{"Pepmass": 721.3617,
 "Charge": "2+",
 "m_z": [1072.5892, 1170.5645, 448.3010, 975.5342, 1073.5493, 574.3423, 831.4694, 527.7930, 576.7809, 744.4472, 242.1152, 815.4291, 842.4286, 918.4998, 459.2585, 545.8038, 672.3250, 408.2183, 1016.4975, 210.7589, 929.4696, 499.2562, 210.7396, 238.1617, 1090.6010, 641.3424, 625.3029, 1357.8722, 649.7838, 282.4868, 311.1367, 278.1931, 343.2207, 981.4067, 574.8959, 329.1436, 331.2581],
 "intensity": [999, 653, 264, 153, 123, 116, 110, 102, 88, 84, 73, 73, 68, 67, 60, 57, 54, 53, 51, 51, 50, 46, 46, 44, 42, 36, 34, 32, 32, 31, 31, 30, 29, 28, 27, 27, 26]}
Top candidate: TGIPGSSGLGS[Phospho]PLGR[Label:13C(6)], probability 0.99
Modifications: phosphorylation on S11 and a heavy SILAC label on R15
From protein: Bridge-like lipid transfer protein family member 1 (BLTP1, Q2LD37)
Location: 4114-4128
Neutral mass: 1440.709 Da
Residues the ladder does not order: T1-I3, P4-G5, G8-L9, G10-S11, P12-L13, G14-R15
Labelled peaks: 238.16 [y2] | 242.12 [int(PGS)] | 408.22 [b5-H2O] | 448.30 [y4] | 499.26 [int(PGSSGL)] | 574.34 [y6-H3PO4] | 576.78 [y12-H2O++] | 672.33 [y6] | 744.45 [y8-H3PO4] | 831.47 [y9-H3PO4] | 842.43 [y8] | 918.50 [y10-H3PO4] | 929.47 [y9] | 975.53 [y11-H3PO4] | 1016.50 [y10] | 1072.59 [y12-H3PO4] | 1170.56 [y12]

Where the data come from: Source organism: Homo sapiens. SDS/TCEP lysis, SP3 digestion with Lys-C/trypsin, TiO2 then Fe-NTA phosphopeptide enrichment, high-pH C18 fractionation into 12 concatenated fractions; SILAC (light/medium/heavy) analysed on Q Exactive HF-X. Proteolytic enzyme: trypsin. For these measurements the instrument was Q Exactive HF-X. Charge deconvolution was applied to those fragments whose charge was readable.